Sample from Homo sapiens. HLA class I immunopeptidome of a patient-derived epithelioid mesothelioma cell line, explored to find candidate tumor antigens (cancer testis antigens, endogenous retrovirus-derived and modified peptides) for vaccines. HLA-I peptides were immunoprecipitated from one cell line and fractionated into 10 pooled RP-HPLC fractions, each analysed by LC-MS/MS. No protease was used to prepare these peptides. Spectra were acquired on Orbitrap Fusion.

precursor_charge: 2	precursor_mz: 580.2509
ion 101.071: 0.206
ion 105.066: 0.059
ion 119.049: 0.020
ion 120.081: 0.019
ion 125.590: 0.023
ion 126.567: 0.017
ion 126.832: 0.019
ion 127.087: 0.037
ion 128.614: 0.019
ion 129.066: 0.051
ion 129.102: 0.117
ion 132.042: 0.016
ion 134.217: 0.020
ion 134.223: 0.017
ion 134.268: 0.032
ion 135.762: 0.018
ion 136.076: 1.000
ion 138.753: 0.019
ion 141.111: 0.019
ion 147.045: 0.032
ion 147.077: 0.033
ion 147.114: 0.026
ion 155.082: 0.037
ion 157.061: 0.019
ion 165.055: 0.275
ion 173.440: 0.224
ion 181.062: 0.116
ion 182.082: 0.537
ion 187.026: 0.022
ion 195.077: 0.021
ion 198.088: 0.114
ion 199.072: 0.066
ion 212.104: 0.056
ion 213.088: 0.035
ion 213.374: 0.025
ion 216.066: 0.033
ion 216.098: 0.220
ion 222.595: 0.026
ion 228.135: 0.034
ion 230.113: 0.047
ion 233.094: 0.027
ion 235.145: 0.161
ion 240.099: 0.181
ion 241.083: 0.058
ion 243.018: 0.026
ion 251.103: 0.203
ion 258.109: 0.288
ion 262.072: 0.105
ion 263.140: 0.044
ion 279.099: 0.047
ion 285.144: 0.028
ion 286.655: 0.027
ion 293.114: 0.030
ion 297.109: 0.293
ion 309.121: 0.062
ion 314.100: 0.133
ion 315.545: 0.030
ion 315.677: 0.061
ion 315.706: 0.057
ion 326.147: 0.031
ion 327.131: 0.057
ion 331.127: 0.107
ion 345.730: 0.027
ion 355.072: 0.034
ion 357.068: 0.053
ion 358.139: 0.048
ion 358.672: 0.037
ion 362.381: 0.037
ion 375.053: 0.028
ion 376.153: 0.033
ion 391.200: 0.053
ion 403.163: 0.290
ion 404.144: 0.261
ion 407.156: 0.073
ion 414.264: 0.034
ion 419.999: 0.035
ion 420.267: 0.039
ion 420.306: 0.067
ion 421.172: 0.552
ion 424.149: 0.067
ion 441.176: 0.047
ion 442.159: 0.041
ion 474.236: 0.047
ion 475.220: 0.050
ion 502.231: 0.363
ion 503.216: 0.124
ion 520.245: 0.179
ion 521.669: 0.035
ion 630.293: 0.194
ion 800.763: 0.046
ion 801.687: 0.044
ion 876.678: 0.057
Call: QEYVQSQDY (almost certain)
Theoretical neutral mass: 1158.4829 Da | Share of listed intensity explained: 62% | Organism: Homo sapiens | Neutral mass: 1158.487 Da | Residues the ladder does not order: Q1-E2, Q5-Q7
Peak annotations: 101.071: a1; 136.076: Imm-Y; 182.082: y1; 198.088: int QS-H2O; 216.098: int QS; 228.135: int VQ; 230.113: a2; 235.145: int YV-CO; 240.099: b2-H2O; 241.083: b2-NH3; 258.109: b2; 263.140: int YV; 279.099: y2-H2O; 293.114: int EY; 297.109: y2; 331.127: int SQD; 391.200: int YVQ; 403.163: b3-H2O; 404.144: b3-NH3; 407.156: y3-H2O; 421.172: b3; 502.231: b4-H2O; 503.216: b4-NH3; 520.245: b4; 630.293: b5-H2O